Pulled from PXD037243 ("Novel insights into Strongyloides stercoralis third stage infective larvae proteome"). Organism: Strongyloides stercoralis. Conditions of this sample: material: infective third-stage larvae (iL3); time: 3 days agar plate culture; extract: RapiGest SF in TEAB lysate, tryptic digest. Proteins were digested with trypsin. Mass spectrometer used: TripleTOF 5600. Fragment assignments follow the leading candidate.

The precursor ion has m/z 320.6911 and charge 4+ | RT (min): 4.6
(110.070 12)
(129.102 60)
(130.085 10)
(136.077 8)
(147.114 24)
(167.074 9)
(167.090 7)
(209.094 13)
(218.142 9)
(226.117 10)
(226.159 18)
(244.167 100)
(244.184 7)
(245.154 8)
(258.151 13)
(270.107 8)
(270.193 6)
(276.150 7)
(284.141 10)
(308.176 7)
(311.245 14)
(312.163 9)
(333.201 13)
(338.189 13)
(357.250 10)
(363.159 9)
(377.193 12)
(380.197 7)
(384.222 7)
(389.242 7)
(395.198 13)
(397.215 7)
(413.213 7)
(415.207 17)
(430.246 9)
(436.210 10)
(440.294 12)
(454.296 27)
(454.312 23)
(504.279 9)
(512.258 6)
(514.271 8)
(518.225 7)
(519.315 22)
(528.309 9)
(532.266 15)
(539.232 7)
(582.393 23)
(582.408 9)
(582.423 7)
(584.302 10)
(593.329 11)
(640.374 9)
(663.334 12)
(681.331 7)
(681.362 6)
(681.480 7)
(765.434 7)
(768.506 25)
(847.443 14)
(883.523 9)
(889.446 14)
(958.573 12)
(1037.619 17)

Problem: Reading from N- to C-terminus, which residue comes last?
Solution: Lysine, i.e. K.

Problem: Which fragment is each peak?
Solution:
* 129.102 = y1-H2O
* 130.085 = y1-NH3
* 147.114 = y1
* 226.117 = b2-NH3
* 244.167 = y2
* 270.107 = int. PGD
* 276.150 = b8+++
* 357.250 = y3
* 380.197 = b4-NH3
* 389.242 = y11+++
* 397.215 = b4
* 454.296 = y4
* 582.393 = y5
* 584.302 = int. PGDSVK
* 640.374 = precursor++
* 681.331 = b7-NH3
* 768.506 = y7
* 883.523 = y8
* 1037.619 = y10

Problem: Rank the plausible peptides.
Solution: NKPGDSVKPLPK [almost certain]

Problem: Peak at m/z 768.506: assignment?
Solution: You are looking at y7 at m/z 768.506, which corresponds to the last 7 residues (SVKPLPK), charge 1+.